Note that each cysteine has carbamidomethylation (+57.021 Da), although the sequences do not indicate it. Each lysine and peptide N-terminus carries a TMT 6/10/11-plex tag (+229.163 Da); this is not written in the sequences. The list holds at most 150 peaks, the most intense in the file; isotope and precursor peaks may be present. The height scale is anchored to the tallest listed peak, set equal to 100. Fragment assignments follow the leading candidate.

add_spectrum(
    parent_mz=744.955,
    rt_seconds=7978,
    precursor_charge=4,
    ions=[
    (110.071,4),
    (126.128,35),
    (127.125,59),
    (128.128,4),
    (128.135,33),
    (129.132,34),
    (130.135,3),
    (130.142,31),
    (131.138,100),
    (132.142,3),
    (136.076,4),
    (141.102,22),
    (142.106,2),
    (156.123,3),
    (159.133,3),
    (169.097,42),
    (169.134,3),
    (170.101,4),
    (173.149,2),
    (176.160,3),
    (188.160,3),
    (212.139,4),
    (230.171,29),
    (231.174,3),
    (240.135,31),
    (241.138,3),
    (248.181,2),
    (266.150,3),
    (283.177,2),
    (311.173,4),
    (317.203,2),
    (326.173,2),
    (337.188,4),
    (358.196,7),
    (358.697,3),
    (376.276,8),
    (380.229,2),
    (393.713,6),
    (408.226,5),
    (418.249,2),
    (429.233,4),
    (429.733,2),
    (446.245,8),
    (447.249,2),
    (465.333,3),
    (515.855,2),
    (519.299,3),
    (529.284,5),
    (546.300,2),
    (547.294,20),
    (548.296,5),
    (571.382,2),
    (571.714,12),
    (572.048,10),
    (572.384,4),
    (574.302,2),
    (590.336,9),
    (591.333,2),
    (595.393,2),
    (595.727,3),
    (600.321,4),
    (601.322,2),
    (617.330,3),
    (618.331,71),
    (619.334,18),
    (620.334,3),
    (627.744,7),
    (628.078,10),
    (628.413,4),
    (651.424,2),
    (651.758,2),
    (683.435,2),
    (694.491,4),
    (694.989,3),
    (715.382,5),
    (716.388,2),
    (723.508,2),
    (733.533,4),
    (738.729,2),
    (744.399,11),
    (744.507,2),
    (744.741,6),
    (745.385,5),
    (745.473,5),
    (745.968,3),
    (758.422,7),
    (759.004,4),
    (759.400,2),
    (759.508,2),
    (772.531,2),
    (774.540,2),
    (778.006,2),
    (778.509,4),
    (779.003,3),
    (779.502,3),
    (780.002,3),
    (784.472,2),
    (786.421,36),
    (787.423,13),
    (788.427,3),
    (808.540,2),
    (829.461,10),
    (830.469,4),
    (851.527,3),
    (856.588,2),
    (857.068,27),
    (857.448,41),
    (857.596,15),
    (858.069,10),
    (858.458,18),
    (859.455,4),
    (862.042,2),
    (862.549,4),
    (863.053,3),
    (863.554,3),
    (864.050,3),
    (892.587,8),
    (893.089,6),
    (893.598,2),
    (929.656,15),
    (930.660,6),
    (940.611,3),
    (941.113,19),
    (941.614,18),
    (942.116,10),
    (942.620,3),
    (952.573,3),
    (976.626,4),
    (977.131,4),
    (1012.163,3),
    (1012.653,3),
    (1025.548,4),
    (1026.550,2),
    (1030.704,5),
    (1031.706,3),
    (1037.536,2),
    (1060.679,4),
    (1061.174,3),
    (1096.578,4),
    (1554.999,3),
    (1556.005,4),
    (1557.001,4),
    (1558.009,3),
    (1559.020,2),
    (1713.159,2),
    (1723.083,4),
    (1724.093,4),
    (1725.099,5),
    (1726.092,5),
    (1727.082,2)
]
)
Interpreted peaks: y1 = 376.276, y2 = 733.533, y4 = 929.656, y4 2+ = 465.333, y5 = 1030.704, y5 2+ = 515.855, y6 2+ = 694.491, y7 2+ = 759.004, y8 2+ = 808.540, y9 2+ = 857.068, y9 3+ = 571.714, y10 2+ = 892.587, y10 3+ = 595.393, y11 2+ = 941.113, y11 3+ = 627.744, y12 2+ = 976.626, y12 3+ = 651.424, y14 2+ = 1060.679, b1 = 317.203, b2 = 446.245, b3 = 547.294, b4 = 618.331, b5 = 715.382, b6 = 786.421, b9 = 1025.548, b10 = 1096.578, b3-H2O = 529.284, b4-H2O = 600.321, a2 = 418.249, a3 = 519.299, a4 = 590.336, a6 = 758.422, internal AP-CO = 141.102, internal AP = 169.097, internal APA = 240.135, internal PAP = 266.150, internal APAA = 311.173, internal PVE = 326.173, internal PAAP = 337.188, internal PAAPA = 408.226, internal PVEK = 683.435, whole tag = 230.171, reporter ion = 126.128, reporter ion = 127.125, reporter ion = 128.128, reporter ion = 128.135, reporter ion = 129.132, reporter ion = 130.135, reporter ion = 130.142, reporter ion = 131.138, reporter ion isotope = 132.142, internal AP-CO isotope = 142.106, internal AP isotope = 170.101, whole tag isotope = 231.174, internal APA isotope = 241.138, b2 isotope = 447.249, b3 isotope = 548.296, y9 3+ isotope = 572.048, y9 3+ 2nd isotope = 572.384, y10 3+ isotope = 595.727, b4-H2O isotope = 601.322, b4 isotope = 619.334, b4 2nd isotope = 620.334, y11 3+ isotope = 628.078, y11 3+ 2nd isotope = 628.413, y12 3+ isotope = 651.758, y6 2+ isotope = 694.989, b5 isotope = 716.388, y7 2+ isotope = 759.508, b6 isotope = 787.423, b6 2nd isotope = 788.427, y10 2+ isotope = 893.089, y10 2+ 2nd isotope = 893.598, y4 isotope = 930.660, y11 2+ isotope = 941.614, y11 2+ 2nd isotope = 942.116, y11 2+ 3rd isotope = 942.620, y12 2+ isotope = 977.131, b9 isotope = 1026.550, y5 isotope = 1031.706, y14 2+ isotope = 1061.174
ID: SETAPAAPAAPAPVEKTPVKK
Est. probability: 99%
Calculated mass: 2975.7831 Da; Explained intensity: 75%; Bond coverage: 18 of 20; From protein: Histone H1.3 (H1-3, P43277); Protein positions: 2-22; Taxon: Mus musculus; Neutral mass: 2975.791 Da

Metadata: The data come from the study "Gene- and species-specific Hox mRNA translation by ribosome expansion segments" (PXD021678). The sample was prepared from Mus musculus. 4xS1m aptamer RNA affinity pulldown from cryomilled lysates, RNase A elution, reduction/alkylation, trypsin digestion, C18 desalting, TMT 6plex labelling; nano-UPLC C18 180 min gradient, Orbitrap Elite data-dependent top-15 HCD. Recorded for this sample: strain: C3H/10T1/2; material: cell lysate; extract: 4xS1m aptamer RNA pulldown, RNase A eluate. Protein digestion was performed with trypsin. Note that the data were acquired on LTQ Orbitrap Elite with HCD fragmentation.